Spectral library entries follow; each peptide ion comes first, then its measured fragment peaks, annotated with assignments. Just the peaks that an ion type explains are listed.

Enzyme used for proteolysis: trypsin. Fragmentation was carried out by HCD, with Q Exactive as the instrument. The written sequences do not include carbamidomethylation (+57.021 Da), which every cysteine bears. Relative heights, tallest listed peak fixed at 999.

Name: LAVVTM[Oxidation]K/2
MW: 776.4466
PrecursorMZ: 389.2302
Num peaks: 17
129.102 516 y1-H2O
130.086 347 y1-NH3
147.113 999 y1
157.133 667 a2
185.128 523 b2
230.150 130 y2-CH4SO
294.147 215 y2
331.197 287 y3-CH4SO
371.229 116 int. AVVT
395.195 492 y3
430.266 250 y4-CH4SO
476.252 69 y4-H2O
494.262 257 y4
529.334 435 y5-CH4SO
593.331 258 y5
600.370 289 y6-CH4SO
664.368 179 y6
ID confidence: 99%